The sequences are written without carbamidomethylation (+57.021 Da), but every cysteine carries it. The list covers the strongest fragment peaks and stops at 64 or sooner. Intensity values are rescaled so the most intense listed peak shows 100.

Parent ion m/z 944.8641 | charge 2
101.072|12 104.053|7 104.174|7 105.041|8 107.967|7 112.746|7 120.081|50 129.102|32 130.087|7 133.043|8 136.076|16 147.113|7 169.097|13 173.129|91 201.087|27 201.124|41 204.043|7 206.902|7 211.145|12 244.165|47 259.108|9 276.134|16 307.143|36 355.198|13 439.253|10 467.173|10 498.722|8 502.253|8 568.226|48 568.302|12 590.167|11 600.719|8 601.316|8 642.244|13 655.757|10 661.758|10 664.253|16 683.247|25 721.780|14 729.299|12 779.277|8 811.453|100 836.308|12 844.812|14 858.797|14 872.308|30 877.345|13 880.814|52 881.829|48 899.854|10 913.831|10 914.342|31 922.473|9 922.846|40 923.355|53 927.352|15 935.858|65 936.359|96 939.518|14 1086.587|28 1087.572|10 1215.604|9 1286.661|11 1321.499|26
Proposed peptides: unidentified
Neutral mass: 1887.714 Da

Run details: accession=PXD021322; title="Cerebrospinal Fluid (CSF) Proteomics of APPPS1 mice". The material is from Mus musculus. The sample: material: cerebrospinal fluid; time: adult. Proteolytic enzyme: trypsin. Acquired on Q Exactive with HCD.